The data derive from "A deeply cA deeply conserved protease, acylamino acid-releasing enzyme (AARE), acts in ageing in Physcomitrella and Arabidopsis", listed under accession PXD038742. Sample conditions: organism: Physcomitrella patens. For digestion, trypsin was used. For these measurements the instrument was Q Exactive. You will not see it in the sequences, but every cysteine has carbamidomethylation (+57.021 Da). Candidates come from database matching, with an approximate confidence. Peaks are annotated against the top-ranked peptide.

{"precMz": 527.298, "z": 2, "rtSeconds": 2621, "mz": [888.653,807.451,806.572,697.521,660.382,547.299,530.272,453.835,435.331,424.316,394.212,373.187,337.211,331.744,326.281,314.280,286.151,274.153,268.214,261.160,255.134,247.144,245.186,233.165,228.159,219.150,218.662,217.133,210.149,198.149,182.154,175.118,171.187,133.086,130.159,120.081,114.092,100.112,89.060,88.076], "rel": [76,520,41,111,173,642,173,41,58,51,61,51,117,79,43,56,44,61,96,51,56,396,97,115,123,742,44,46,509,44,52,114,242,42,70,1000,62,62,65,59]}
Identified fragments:
  120.081 imm(F)
  219.150 a2
  547.299 y4
  807.451 y6
  247.144 b2
  660.382 y5
  530.272 y4-NH3
  233.165 internal FL-CO
  175.118 y1
  274.153 y4(2+)
  394.212 b3
  261.160 internal FL
  373.187 internal PFQ
  286.151 y2-NH3
Peptide matches:
  FVFLPFQR: near certain
Modifications: none; Elemental formula: C54H76N12O10; Matched intensity: 64%; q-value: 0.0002; Order taken from the database: F1-V2, P5-Q7